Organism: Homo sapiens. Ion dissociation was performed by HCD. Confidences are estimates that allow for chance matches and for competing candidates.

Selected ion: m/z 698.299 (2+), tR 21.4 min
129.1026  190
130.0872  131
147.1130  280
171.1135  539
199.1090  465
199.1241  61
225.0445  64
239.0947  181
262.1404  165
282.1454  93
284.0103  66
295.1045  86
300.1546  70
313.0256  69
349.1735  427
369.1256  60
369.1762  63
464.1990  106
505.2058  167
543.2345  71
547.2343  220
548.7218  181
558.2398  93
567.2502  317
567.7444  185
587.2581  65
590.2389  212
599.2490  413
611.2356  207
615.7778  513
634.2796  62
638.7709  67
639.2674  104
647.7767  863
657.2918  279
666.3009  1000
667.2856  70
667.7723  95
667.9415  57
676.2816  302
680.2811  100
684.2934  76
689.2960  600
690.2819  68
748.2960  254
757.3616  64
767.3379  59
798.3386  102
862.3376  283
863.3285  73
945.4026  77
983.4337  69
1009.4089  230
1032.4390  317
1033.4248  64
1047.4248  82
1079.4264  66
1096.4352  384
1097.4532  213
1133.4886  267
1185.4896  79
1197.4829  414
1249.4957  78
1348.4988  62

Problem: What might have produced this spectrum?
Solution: TPTSFNHM(ox)DSDK (prob. 99%)

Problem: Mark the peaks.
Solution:
* 147.1130 = y1 +K
* 262.1404 = y2 +D
* 349.1735 = y3 +S
* 464.1990 = y4 +D
* 611.2356 = y5 +M(ox)
* 748.2960 = y6 +H
* 862.3376 = y7 +N
* 1009.4089 = y8 +F
* 505.2058 = y8++
* 1096.4352 = y9 +S
* 548.7218 = y9++
* 1197.4829 = y10 +T
* 599.2490 = y10++
* 647.7767 = y11++ +P
* 199.1090 = b2 +TP
* 300.1546 = b3 +T
* 1047.4248 = b9
* 1249.4957 = b11 +SD
* 129.1026 = y1-H2O
* 130.0872 = y1-NH3
* 547.2343 = y5-CH4SO
* 684.2934 = y6-CH4SO
* 798.3386 = y7-CH4SO
* 945.4026 = y8-CH4SO
* 1032.4390 = y9-CH4SO
* 1079.4264 = y9-NH3
* 1133.4886 = y10-CH4SO
* 567.2502 = y10-CH4SO++
* 590.2389 = y10-H2O++
* 615.7778 = y11-CH4SO++
* 638.7709 = y11-H2O++
* 639.2674 = y11-NH3++
* 282.1454 = b3-H2O
* 369.1762 = b4-H2O
* 767.3379 = b7-H2O
* 1185.4896 = b11-CH4SO
* 171.1135 = a2
* 666.3009 = p-CH4SO++
* 689.2960 = p-H2O++

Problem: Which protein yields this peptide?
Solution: Torsin-1A-interacting protein 2 (TOR1AIP2, Q8NFQ8), residues 431 to 442.

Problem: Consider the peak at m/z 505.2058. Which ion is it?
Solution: m/z 505.2058 is y8++: the last 8 residues (FNHMDSDK), charge 2+.

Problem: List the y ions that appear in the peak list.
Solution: y1, y2, y3, y4, y5, y6, y7, y8, y9, y10 and y11.

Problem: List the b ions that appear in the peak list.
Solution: b2, b3, b9 and b11.